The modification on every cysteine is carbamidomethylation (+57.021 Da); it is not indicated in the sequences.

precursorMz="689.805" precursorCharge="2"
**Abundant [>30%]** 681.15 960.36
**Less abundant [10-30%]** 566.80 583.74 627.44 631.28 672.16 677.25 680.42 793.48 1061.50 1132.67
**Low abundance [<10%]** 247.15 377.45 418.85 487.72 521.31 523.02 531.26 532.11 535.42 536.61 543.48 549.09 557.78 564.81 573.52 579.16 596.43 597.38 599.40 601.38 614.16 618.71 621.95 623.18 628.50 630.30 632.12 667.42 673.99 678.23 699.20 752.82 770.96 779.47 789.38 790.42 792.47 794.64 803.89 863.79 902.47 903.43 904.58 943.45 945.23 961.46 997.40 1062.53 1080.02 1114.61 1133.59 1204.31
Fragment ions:
* 789.38 = y5
* 903.43 = y6 +N
* 960.36 = y7 +G
* 1061.50 = y8 +T
* 1132.67 = y9 +A
* 566.80 = y9++
* 247.15 = b2 +VF
* 943.45 = y7-NH3
* 1114.61 = y9-H2O
* 631.28 = y10-H2O++
* 681.15 = precursor-H2O++
* 790.42 = y5 isotope
* 904.58 = y6 isotope
* 961.46 = y7 isotope
* 1062.53 = y8 isotope
* 1133.59 = y9 isotope
Candidates:
1) VFATGNEY(ph)LER	confident
Modifications: phosphorylation on Y8 | Share of listed intensity explained: 48% | Neutral mass: 1377.595 Da | Order not shown by the fragments: V1-F2, E7-R11

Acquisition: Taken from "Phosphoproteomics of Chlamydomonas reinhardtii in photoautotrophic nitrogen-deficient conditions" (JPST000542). The study asks which phosphorylation events depend on the kinase TAR1 in Chlamydomonas reinhardtii under photoautotrophic nitrogen-deficient conditions with air containing 5% CO2. Wild type, the tar1-1 mutant and a third line (C1, probably a complemented line) were sampled at 0, 0.5 and 6 h, with four replicates each, for phosphoproteomics. Conditions of this sample: organism: Chlamydomonas reinhardtii; material: cells; genotype: wild type; medium: photoautotrophic, nitrogen-deficient, air with 5% CO2. The proteins underwent trypsin digestion. Mass spectrometer used: LTQ Orbitrap. Fragment masses are of low resolution, good to about 0.5 m/z.